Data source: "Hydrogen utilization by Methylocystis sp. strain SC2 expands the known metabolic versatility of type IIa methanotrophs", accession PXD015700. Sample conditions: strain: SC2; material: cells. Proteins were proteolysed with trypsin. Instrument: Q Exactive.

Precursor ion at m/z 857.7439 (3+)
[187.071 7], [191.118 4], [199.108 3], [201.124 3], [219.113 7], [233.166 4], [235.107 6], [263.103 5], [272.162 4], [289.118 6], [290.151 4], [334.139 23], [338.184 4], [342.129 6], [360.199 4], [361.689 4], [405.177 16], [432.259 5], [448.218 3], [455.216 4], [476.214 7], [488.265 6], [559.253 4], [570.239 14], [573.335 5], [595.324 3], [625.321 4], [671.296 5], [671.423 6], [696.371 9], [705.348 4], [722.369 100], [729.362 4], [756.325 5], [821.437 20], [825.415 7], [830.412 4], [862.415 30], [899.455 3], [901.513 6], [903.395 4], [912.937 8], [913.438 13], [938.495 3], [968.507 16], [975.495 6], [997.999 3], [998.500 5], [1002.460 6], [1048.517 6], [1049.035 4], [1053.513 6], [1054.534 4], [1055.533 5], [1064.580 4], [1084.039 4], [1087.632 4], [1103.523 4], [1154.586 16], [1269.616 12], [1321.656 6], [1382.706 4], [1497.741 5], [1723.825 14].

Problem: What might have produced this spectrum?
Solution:
- DAFAATGLTPEDLDWFVPHQANR (near certain)

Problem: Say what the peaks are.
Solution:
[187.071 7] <b2>, [191.118 4] <int(AF-28)>, [199.108 3] <int(TP)>, [201.124 3] <n/a>, [219.113 7] <int(AF)>, [233.166 4] <n/a>, [235.107 6] <n/a>, [263.103 5] <n/a>, [272.162 4] <int(TGL)>, [289.118 6] <n/a>, [290.151 4] <int(AFA)>, [334.139 23] <b3>, [338.184 4] <n/a>, [342.129 6] <int(PED)>, [360.199 4] <y3>, [361.689 4] <y6^2>, [405.177 16] <b4>, [432.259 5] <n/a>, [448.218 3] <a5>, [455.216 4] <int(PEDL)>, [476.214 7] <b5>, [488.265 6] <y4>, [559.253 4] <b6-18>, [570.239 14] <int(PEDLD)>, [573.335 5] <n/a>, [595.324 3] <n/a>, [625.321 4] <y5>, [671.296 5] <n/a>, [671.423 6] <n/a>, [696.371 9] <n/a>, [705.348 4] <y6-17>, [722.369 100] <y6>, [729.362 4] <b8-18>, [756.325 5] <int(PEDLDW)>, [821.437 20] <y7>, [825.415 7] <n/a>, [830.412 4] <b9-18>, [862.415 30] <y14^2>, [899.455 3] <n/a>, [901.513 6] <n/a>, [903.395 4] <n/a>, [912.937 8] <y15^2>, [913.438 13] <y15^2 iso1>, [938.495 3] <n/a>, [968.507 16] <y8>, [975.495 6] <n/a>, [997.999 3] <y17^2>, [998.500 5] <y17^2 iso1>, [1002.460 6] <n/a>, [1048.517 6] <y18^2>, [1049.035 4] <n/a>, [1053.513 6] <n/a>, [1054.534 4] <n/a>, [1055.533 5] <n/a>, [1064.580 4] <n/a>, [1084.039 4] <y19^2>, [1087.632 4] <n/a>, [1103.523 4] <n/a>, [1154.586 16] <y9>, [1269.616 12] <y10>, [1321.656 6] <n/a>, [1382.706 4] <y11>, [1497.741 5] <y12>, [1723.825 14] <y14>.

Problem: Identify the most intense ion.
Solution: m/z 722.369, ion y6, the last 6 residues (PHQANR), charge 1+.

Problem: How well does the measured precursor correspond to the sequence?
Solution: The calculated value is m/z 857.7469, and the resulting error is -3.5 ppm.

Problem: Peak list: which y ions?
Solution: y3, y4, y5, y6, y7, y8, y9, y10, y11, y12, y14, y15, y17, y18 and y19.